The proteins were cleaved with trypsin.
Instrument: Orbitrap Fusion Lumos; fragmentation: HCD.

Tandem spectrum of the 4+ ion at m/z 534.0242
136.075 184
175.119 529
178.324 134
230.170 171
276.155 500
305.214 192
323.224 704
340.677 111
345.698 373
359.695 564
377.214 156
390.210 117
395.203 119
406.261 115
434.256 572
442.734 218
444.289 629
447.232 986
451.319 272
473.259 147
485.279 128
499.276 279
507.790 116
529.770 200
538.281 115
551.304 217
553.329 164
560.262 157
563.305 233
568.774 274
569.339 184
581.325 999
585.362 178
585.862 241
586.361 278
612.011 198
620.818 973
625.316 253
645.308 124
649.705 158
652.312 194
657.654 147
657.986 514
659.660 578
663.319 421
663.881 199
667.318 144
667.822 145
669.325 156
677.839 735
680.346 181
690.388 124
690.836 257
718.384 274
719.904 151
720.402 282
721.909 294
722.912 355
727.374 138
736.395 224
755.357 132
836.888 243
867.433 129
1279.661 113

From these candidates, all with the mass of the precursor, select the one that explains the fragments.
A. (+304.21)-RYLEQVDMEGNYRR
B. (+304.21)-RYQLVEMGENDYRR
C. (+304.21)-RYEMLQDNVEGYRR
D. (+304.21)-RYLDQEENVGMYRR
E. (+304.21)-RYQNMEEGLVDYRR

The answer is C. Matched b and y ion counts: 3 for A, 3 for B, 19 for C, 4 for D and 3 for E.

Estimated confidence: very strong
Annotated peaks:
ion	m/z
y7++	447.23
b7++	620.82
b8++	677.84
y1+	175.12
y4++	276.16
y5-NH3+	663.32
b5++	499.28
y9++	568.77
y11++	690.84
y10++	625.32
y13++	836.89
b6++	563.31
b3-NH3+	736.40
b4++	442.73
y4+	551.30
precursor-NH3++++	529.77
whole tag	305.21
Y immonium	136.08
y5+	680.35
y9-NH3++	560.26
b3++	377.21
b8-NH3++	669.33
b9++	727.37
y12++	755.36
b4-NH3+	867.43
y6++	390.21
y5++	340.68